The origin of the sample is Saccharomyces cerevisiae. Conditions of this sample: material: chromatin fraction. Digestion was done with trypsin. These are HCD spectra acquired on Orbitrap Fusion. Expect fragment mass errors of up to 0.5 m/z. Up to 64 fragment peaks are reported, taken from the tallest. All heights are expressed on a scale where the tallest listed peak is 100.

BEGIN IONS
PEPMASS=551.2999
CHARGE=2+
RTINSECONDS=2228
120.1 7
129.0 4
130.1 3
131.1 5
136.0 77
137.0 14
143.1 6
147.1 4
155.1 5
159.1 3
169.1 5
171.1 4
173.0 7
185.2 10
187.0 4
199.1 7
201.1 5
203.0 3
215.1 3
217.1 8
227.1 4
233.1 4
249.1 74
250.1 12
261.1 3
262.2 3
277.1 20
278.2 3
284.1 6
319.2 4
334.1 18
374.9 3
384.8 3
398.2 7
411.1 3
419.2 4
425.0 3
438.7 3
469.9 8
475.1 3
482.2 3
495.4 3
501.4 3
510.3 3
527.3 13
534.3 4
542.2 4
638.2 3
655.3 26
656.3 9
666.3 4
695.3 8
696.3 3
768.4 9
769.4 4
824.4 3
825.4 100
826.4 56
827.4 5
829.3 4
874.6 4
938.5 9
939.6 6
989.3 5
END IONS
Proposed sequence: YLGLQENVR(+10), confident
Formula: C42[13C]6H78N10[15N]4O15; Theoretical neutral mass: 1100.5854 Da; Precursor error: -0.1 ppm; Matched intensity: 56%; Backbone bonds with an ion: 8 of 8; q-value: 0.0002; Order not shown by the fragments: none
Peak labels: 185.2 y(1) +R(+10), 284.1 y(2) +V, 398.2 y(3) +N, 527.3 y(4) +E, 655.3 y(5) +Q, 768.4 y(6) +L, 825.4 y(7) +G, 938.5 y(8) +L, 277.1 b(2) +YL, 334.1 b(3) +G, 249.1 a(2), 656.3 y(5) isotope, 769.4 y(6) isotope, 826.4 y(7) isotope, 939.6 y(8) isotope